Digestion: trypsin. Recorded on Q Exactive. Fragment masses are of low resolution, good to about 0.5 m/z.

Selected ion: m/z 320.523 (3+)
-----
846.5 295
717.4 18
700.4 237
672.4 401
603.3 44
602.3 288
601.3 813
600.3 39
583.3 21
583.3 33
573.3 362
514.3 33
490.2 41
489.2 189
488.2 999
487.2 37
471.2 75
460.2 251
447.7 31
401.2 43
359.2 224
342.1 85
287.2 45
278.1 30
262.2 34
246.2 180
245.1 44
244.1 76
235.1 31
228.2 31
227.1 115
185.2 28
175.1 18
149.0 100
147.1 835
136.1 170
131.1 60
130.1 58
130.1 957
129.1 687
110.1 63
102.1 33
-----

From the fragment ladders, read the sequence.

The precursor's neutral mass is 958.547 Da, given m/z 320.523 and charge 3+.

We read the y series from the C-terminus, starting from water plus a proton (19.018):
y1 147.1: +128.1 = K/Q
y2 246.2: +99.1 = V
y? 601.3: +355.1 = a stretch of undetermined residues
y? 700.4: +99.1 = V
Remainder from the last y ion to MH+: 259.2 = possibly C(+57.02) + V, or K/Q + M

Start at 1.007 (a proton) and follow the b series from the N-terminus:
b? 359.2: +358.2 = a stretch of undetermined residues
b? 487.2: +128.0 = K/Q
b? 600.3: +113.1 = L/I
Going from the last b ion to the whole peptide (MH+ minus water): 341.2 = a stretch of undetermined residues

Given the precursor mass, the b ion at 600.3 and the y ion at 246.2 break bonds that are 114.1 apart: N

Combined: [259.2 Da]V(K/Q)LNV(K/Q). These steps give only the mass of each gap. L is written for L/I.

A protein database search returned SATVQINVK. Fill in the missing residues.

The gap of 259.2 is SAT, calculated 259.117.
Its calculated mass is 958.545 Da, and the precursor gives 958.547.

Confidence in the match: 99%
Identified fragments:
* 129.1 = y1-H2O+
* 130.1 = y1-NH3+
* 147.1 = y1+
* 235.1 = b5-H2O++
* 244.1 = b5++
* 246.2 = y2+
* 342.1 = y3-H2O+ or y6-NH3++
* 359.2 = b4+
* 401.2 = y7++
* 487.2 = b5+
* 583.3 = b6-NH3+
* 600.3 = b6+
* 601.3 = y5+
* 602.3 = y5+ iso1
* 700.4 = y6+